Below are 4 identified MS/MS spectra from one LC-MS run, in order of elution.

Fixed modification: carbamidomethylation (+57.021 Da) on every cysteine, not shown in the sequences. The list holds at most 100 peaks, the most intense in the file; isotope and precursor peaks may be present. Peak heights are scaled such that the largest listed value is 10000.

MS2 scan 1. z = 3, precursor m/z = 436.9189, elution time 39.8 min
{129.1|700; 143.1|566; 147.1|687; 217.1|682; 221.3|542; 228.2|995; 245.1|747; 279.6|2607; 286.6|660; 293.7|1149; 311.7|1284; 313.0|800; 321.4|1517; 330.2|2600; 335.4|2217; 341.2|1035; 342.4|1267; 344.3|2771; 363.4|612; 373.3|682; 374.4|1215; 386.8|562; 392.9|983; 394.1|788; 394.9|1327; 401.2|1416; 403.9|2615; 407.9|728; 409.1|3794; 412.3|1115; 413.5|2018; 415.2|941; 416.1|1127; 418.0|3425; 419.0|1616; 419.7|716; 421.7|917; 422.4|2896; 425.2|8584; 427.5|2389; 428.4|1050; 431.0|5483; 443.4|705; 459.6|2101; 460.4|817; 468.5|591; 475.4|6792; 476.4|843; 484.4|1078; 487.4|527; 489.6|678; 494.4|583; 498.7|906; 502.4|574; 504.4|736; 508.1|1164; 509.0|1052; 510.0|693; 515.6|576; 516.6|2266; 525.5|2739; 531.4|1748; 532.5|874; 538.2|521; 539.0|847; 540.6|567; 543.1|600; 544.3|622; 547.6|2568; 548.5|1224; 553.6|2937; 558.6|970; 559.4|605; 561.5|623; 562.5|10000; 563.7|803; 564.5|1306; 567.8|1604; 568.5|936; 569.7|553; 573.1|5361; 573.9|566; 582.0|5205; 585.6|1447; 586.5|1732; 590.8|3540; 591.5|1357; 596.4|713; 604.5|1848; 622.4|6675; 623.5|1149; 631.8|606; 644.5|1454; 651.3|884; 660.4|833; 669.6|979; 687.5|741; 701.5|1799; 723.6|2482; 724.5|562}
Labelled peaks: 147.1 = y1 | 374.4 = y3 | 475.4 = y4 | 622.4 = y5 | 311.7 = y5(2+) | 723.6 = y6 | 484.4 = y8(2+) | 562.5 = y9(2+) | 342.4 = b3 | 586.5 = b5 | 293.7 = b5(2+) | 687.5 = b6 | 344.3 = b6(2+) | 418.0 = b7(2+) | 525.5 = b9(2+) | 582.0 = b10(2+) | 573.1 = b10-H2O(2+) | 431.0 = precursor-H2O(3+) | 476.4 = y4 M+1 | 623.5 = y5 M+1 | 724.5 = y6 M+1
Rank 1: GKRPFTFTNLK (secure, 99%)
Calculated mass: 1307.7350 Da
Matched intensity: 38%
From protein: Urease accessory protein UreG (ureG, A6QJD3)
Neutral mass: 1307.735 Da
Residues the ladder does not order: G1-K2, P4-F5

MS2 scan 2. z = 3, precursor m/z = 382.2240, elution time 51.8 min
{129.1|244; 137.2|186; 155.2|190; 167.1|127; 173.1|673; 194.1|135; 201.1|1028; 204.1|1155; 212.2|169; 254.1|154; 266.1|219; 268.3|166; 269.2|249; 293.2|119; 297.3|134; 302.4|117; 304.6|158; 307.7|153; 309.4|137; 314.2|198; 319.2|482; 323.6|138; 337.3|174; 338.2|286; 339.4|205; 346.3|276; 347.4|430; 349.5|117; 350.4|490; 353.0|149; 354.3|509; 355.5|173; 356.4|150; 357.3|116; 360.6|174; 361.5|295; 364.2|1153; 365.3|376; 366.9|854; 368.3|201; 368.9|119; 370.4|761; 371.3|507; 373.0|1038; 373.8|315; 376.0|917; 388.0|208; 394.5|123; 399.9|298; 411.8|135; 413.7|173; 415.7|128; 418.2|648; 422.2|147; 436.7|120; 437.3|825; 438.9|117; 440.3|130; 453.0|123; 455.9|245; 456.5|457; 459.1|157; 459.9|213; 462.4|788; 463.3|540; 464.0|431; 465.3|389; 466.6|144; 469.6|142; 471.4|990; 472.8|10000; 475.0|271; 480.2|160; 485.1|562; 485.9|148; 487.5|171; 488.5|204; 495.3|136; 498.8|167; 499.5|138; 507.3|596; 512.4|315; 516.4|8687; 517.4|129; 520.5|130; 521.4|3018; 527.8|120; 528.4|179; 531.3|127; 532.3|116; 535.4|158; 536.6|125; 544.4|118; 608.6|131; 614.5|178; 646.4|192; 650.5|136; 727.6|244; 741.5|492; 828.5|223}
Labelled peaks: 204.1 = y2 | 319.2 = y3 | 418.2 = y4 | 266.1 = y5(2+) | 388.0 = y7(2+) | 437.3 = y8(2+) | 472.8 = y9(2+) | 516.4 = y10(2+) | 201.1 = b2 | 727.6 = b7 | 364.2 = b7(2+) | 471.4 = b9(2+) | 129.1 = y1-H2O | 173.1 = a2
Rank 1: LSAVKDIVDGK (secure, 99%)
Calculated mass: 1143.6499 Da
Matched intensity: 52%
From protein: Amidophosphoribosyltransferase (purF, P65831)
Neutral mass: 1143.650 Da
Residues the ladder does not order: K5-D6, G10-K11

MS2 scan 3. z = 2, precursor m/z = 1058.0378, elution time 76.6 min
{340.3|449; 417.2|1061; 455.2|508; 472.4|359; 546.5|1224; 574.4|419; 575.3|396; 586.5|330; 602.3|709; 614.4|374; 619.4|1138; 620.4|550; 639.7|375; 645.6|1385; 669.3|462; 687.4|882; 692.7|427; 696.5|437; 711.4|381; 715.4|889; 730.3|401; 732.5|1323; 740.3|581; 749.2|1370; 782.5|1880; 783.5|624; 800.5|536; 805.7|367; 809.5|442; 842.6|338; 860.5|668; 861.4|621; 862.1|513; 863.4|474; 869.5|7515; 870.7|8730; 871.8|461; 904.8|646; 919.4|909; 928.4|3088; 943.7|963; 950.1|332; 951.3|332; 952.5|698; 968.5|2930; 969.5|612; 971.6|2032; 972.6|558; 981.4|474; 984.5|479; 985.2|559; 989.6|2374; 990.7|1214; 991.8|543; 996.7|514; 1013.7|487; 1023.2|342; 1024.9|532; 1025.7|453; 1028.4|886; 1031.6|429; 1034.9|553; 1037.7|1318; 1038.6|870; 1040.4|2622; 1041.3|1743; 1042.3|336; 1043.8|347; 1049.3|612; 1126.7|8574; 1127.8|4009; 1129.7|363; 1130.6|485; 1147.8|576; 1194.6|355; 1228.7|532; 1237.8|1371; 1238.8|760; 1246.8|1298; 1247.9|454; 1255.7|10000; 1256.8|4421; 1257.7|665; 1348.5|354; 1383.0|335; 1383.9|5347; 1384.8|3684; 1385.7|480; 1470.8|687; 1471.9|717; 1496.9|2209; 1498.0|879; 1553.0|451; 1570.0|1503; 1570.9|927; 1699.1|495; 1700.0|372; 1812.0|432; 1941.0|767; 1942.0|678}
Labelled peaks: 417.2 = y3 | 546.5 = y4 | 645.6 = y5 | 782.5 = y6 | 869.5 = y7 | 968.5 = y8 | 1126.7 = y10 | 1255.7 = y11 | 1383.9 = y12 | 1496.9 = y13 | 749.2 = y13(2+) | 870.7 = y15(2+) | 928.4 = y16(2+) | 619.4 = b5 | 732.5 = b6 | 860.5 = b7 | 989.6 = b8 | 1147.8 = b10 | 1246.8 = b11 | 1470.8 = b13 | 1570.0 = b14 | 1699.1 = b15 | 1812.0 = b16 | 1941.0 = b17 | 1037.7 = y9-H2O | 1237.8 = y11-H2O | 472.4 = b4-H2O | 602.3 = b5-NH3 | 715.4 = b6-NH3 | 842.6 = b7-H2O | 971.6 = b8-H2O | 1129.7 = b10-H2O | 1130.6 = b10-NH3 | 1228.7 = b11-H2O | 1553.0 = b14-NH3 | 1049.3 = precursor-H2O(2+) | 620.4 = b5 M+1 | 783.5 = y6 M+1 | 969.5 = y8 M+1 | 990.7 = b8 M+1 | 1127.8 = y10 M+1 | 1247.9 = b11 M+1 | 1256.8 = y11 M+1 | 1384.8 = y12 M+1 | 1471.9 = b13 M+1 | 1498.0 = y13 M+1 | 1570.9 = b14 M+1 | 1700.0 = b15 M+1 | 1942.0 = b17 M+1
Rank 1: FIDNELKEASVSHVEIER (secure, 99%)
Calculated mass: 2114.0644 Da
Matched intensity: 76%
From protein: Small ribosomal subunit protein uS3 (rpsC, A6QJ86)
Neutral mass: 2114.061 Da
Residues the ladder does not order: F1-I2, N4-E5, A9-S10

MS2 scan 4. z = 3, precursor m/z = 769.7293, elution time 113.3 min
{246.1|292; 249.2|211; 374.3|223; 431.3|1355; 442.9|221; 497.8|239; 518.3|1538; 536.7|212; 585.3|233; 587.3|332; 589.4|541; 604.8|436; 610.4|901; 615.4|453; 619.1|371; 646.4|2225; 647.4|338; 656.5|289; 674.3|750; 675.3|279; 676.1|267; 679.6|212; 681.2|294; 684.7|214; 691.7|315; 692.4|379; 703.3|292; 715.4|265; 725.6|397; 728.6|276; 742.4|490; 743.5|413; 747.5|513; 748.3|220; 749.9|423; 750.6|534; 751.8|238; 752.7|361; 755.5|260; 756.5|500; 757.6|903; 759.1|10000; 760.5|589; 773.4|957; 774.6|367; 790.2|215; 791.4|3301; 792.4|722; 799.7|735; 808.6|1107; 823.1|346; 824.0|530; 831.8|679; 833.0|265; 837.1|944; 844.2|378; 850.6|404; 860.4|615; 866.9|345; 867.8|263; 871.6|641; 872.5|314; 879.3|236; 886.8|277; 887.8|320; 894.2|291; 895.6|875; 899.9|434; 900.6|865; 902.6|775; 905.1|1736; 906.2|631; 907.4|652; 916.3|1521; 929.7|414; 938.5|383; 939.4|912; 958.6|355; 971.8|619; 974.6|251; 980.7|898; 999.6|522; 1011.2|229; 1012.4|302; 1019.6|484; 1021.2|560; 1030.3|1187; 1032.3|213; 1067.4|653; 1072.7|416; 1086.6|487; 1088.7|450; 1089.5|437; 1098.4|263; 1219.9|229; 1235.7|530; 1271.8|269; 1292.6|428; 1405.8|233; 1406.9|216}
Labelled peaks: 246.1 = y2 | 374.3 = y3 | 431.3 = y4 | 518.3 = y5 | 589.4 = y6 | 646.4 = y7 | 902.6 = y9 | 1072.7 = y11 | 610.4 = y12(2+) | 759.1 = y15(2+) | 808.6 = y16(2+) | 916.3 = y19(2+) | 980.7 = y20(2+) | 1030.3 = y21(2+) | 249.2 = b2 | 692.4 = b7 | 791.4 = b8 | 1088.7 = b11 | 1235.7 = b12 | 1292.6 = b13 | 1405.8 = b14 | 895.6 = b18(2+) | 939.4 = b19(2+) | 756.5 = y8-H2O | 773.4 = b8-H2O | 647.4 = y7 M+1 | 774.6 = b8-H2O M+1 | 792.4 = b8 M+1 | 1406.9 = b14 M+1
Rank 1: TFVEGSAVPSLFGIQQGASGQAR (secure, 99%)
Calculated mass: 2306.1655 Da
Matched intensity: 53%
From protein: Ketol-acid reductoisomerase (NADP(+)) (ilvC, A6QIQ2)
Neutral mass: 2306.166 Da
Residues the ladder does not order: T1-F2, G5-A7, P9-L11, A22-R23

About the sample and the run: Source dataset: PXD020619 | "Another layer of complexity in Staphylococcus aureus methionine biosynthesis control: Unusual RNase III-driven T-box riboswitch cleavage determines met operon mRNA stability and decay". Source organism: Staphylococcus aureus subsp. aureus str. Newman. Cleavage enzyme: trypsin. Fragmented using CID. Expect fragment mass errors of up to 0.5 m/z.